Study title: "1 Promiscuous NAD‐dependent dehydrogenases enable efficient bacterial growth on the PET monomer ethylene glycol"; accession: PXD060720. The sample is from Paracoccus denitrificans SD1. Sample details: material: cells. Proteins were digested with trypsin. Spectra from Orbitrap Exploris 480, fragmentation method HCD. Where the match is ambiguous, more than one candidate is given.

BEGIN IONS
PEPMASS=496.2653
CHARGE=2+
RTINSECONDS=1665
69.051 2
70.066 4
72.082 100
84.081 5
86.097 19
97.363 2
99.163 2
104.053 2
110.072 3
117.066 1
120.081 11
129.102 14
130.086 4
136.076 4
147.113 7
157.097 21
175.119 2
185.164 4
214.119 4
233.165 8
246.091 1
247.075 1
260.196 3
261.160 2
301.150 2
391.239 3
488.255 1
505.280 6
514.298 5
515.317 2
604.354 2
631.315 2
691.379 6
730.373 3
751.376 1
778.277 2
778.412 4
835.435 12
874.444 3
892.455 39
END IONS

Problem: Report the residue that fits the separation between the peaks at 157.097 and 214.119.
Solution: The gap amounts to 57.022; the matching residue is glycine (G) at residue mass 57.021.

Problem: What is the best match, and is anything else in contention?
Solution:
1. VGGSSVNMLK, very high, 99%

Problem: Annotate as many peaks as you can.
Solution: 72.08 -> immonium V | 892.46 -> y9 | 157.10 -> b2 | 86.10 -> immonium L/I | 129.10 -> a2 | 835.44 -> y8 | 147.11 -> y1 | 691.38 -> y6 | 505.28 -> y4 | 84.08 -> immonium K-17 | 214.12 -> b3 | 778.41 -> y7 | 130.09 -> y1-17 | 260.20 -> y2 | 391.24 -> y3 | 874.44 -> y9-18 | 604.35 -> y5 | 104.05 -> immonium M | 301.15 -> b4 | 246.09 -> internal NM | 488.26 -> y4-17

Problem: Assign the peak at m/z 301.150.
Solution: The ion at m/z 301.150 is b4, corresponding to the first 4 residues (VGGS), charge 1+.

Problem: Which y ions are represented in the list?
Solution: y1, y2, y3, y4, y5, y6, y7, y8 and y9.

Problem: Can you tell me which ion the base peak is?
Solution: m/z 72.082 is due to immonium V, that is, the immonium ion of valine.

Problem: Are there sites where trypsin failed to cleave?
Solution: No.